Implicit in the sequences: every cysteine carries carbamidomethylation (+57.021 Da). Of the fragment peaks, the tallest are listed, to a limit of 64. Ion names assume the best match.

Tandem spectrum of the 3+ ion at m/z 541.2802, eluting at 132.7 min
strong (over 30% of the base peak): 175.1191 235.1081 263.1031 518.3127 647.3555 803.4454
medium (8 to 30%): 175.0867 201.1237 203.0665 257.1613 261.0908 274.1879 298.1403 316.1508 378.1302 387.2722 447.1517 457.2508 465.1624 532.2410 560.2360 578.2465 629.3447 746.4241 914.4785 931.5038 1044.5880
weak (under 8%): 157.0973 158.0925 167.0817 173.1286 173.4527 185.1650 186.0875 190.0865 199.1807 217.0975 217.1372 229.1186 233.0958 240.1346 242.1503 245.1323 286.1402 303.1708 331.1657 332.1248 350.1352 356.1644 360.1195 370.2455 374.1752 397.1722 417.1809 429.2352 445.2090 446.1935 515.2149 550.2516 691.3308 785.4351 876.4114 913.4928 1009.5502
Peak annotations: {"int(GV)": 157.0973, "y1-NH3": 158.0925, "int(SL-CO)": 173.1286, "y1": 175.1191, "int(QG)": 186.0875, "int(SL)": 201.1237, "int(DS)": 203.0665, "int(MI-CO)": 217.1372, "int(VE)": 229.1186, "int(EM-CO)": 233.0958, "a2": 235.1081, "int(LQ)": 242.1503, "int(MI)": 245.1323, "y2-NH3": 257.1613, "int(EM)": 261.0908, "b2": 263.1031, "y2": 274.1879, "int(GVE)": 286.1402, "int(DSL-H2O)": 298.1403, "int(DSL)": 316.1508, "a3": 350.1352, "int(EMI-H2O)": 356.1644, "b3-H2O": 360.1195, "y3-NH3": 370.2455, "int(EMI)": 374.1752, "b3": 378.1302, "y3": 387.2722, "int(GVEM)": 417.1809, "int(DSLL)": 429.2352, "b4-H2O": 447.1517, "y8-H2O++": 457.2508, "b4": 465.1624, "y4": 518.3127, "a5": 550.2516, "b5-H2O": 560.2360, "b5": 578.2465, "y5-H2O": 629.3447, "y5": 647.3555, "b6": 691.3308, "y6": 746.4241, "y7-H2O": 785.4351, "y7": 803.4454, "b8": 876.4114, "y8-H2O": 913.4928, "y8-NH3": 914.4785, "y8": 931.5038, "y9": 1044.5880}
Interpretation: DFDSLLQGVEMIVR, probability 0.99
PTMs: none | Elemental formula: C71H116N18O23S | Precursor error: +0.4 ppm | Backbone bonds with an ion: 12 of 13 | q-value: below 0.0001 | Measured neutral mass: 1620.819 Da

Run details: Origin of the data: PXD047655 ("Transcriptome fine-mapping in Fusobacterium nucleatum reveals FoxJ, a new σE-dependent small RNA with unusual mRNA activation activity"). The sample originates from Fusobacterium nucleatum subsp. nucleatum ATCC 23726. The sample: strain: ATCC 23726; material: cells; genome: NZ_CP028109.1. The protein sample was treated with trypsin for digestion. Spectra from Orbitrap Fusion, fragmentation method HCD.